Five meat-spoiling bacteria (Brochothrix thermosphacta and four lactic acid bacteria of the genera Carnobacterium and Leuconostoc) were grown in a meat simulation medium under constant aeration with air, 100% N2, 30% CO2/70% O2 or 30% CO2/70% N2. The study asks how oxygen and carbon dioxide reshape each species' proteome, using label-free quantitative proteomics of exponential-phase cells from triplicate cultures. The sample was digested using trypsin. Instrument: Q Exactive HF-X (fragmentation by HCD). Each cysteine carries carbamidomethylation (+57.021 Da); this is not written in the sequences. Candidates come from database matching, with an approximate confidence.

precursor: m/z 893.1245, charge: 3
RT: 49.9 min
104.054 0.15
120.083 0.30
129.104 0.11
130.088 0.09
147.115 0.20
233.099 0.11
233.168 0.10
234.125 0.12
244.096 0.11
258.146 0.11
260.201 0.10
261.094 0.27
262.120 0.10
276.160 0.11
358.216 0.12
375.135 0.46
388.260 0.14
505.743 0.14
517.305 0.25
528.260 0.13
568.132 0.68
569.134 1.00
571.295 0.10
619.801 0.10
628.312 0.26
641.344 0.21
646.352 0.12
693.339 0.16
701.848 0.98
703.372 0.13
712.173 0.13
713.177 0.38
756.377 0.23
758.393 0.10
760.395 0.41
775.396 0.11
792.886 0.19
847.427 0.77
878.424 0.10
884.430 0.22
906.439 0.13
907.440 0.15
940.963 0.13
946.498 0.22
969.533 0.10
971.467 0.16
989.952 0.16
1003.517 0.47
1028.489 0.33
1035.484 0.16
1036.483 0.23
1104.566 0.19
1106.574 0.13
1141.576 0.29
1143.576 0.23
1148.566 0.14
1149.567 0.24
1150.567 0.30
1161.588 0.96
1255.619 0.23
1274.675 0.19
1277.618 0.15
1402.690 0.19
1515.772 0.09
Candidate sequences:
  RNQELDQSGINFIGTGVSGGEEGALK with an M+1 precursor [0.90]
Elemental formula: C112H182N34O42
Monoisotopic mass: 2675.3151 Da
Explained intensity: 60%
Backbone bonds with an ion: 21 of 25
Neutral mass: 2676.352 Da (M+1 peak)
Order taken from the database: R1-E4, G23-A24
Marked peaks:
  120.08 immonium F
  129.10 y1-H2O
  130.09 y1-NH3
  147.12 y1
  234.13 NF-CO internal
  244.10 DQ internal
  260.20 y2
  262.12 NF internal
  388.26 y4
  505.74 b9-H2O++
  517.31 y5
  528.26 b4
  571.30 b10++
  619.80 b11-NH3++
  628.31 b11++
  641.34 b5
  646.35 y6
  693.34 b12-NH3++
  701.85 b12++
  703.37 y7
  756.38 b6
  758.39 b13++
  760.40 y8
  847.43 y9
  884.43 b7
  946.50 y10
  971.47 b8
  1003.52 y11
  1028.49 b9
  1104.57 y12
  1141.58 b10
  1143.58 y13-H2O
  1161.59 y13
  1255.62 b11
  1274.68 y14
  1402.69 b12
  1515.77 b13